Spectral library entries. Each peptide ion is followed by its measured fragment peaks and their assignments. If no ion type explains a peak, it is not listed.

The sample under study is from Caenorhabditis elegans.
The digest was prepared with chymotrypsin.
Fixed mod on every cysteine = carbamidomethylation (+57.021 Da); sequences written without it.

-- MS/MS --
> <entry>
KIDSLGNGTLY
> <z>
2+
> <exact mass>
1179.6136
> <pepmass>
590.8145
m/z|intensidade|atribuição
136.076|66|immonium Y
182.081|100|y1
295.166|31|y2
357.214|21|b3
373.174|7|internal-DSLG
529.337|12|a5
539.323|10|b5-H2O
557.332|27|b5
614.354|17|b6
728.396|14|b7
767.408|11|b8-H2O
785.420|32|b8
858.473|13|a9
868.457|66|b9-H2O
886.467|42|b9
971.554|8|a10
981.542|10|b10-H2O
999.552|14|b10
Conf.: confident, 99%

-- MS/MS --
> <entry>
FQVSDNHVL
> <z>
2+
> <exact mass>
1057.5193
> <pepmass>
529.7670
m/z|intensidade|atribuição
110.071|14|immonium H
120.081|100|immonium F
132.102|3|y1
231.171|4|y2
248.140|5|a2
259.108|24|b2-NH3
276.135|61|b2
351.178|6|internal-NHV
367.136|5|internal-DNH
368.230|19|y3
375.203|4|b3
454.169|30|internal-SDNH
466.205|5|internal-DNHV
482.273|7|y4
597.301|4|y5
667.307|4|y6-NH3
684.332|20|y6
765.389|3|y7-H2O
783.400|24|y7
893.451|6|y8-H2O
894.434|6|y8-NH3
Conf.: confident, 99%

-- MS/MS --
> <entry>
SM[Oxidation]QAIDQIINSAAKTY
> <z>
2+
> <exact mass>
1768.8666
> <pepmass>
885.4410
m/z|intensidade|atribuição
143.082|12|internal-AA
171.077|14|b2-CH4SO
172.108|11|internal-QA-CO
185.128|11|internal-AI
200.103|23|internal-QA
200.140|45|internal-AK
202.083|14|internal-NS
228.134|10|internal-IN
235.075|77|b2
244.093|42|internal-DQ
273.120|25|internal-NSA
276.102|23|internal-M[Oxidation]Q
283.129|15|y2
299.135|36|b3-CH4SO
313.187|12|internal-QAI
335.137|10|a3
344.158|38|internal-NSAA
345.124|11|b3-H2O
347.139|12|internal-M[Oxidation]QA
357.178|55|internal-IDQ
363.134|92|b3
370.173|23|b4-CH4SO
406.177|12|a4
411.225|47|y3
416.161|13|b4-H2O
428.215|26|internal-QAID
434.171|100|b4
464.252|12|y4-H2O
470.262|22|internal-IDQI
482.262|28|y4
519.260|14|a5
547.255|14|b5
553.301|16|y5
640.332|25|y6
754.374|38|y7
790.343|18|b7
839.430|11|b8-CH4SO
867.458|35|y8
903.427|14|b8
980.539|16|y9
1108.600|17|y10
1223.627|67|y11
1336.712|32|y12
1407.756|25|y13
1535.808|11|y14
Conf.: confident, 99%

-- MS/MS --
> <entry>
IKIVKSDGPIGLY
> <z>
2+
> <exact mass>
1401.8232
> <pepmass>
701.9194
m/z|intensidade|atribuição
136.076|21|immonium Y
143.118|32|internal-IG-CO
171.113|24|internal-IG
182.081|72|y1
242.187|69|b2
268.167|10|internal-GPI
295.166|24|y2
337.261|12|b3-H2O
341.256|20|internal-KIV
355.271|40|b3
454.340|27|b4
469.788|9|b9++
562.326|11|y5
582.436|10|b5
619.346|17|y6
784.495|13|b7
841.516|37|b8
910.576|9|a9
938.569|15|b9
949.501|33|y9
1023.659|40|a10
1048.570|34|y10
1051.654|37|b10
1080.681|37|a11
1090.663|11|b11-H2O
1108.674|100|b11
1161.654|52|y11
1193.765|27|a12
1221.760|12|b12
Conf.: confident, 99%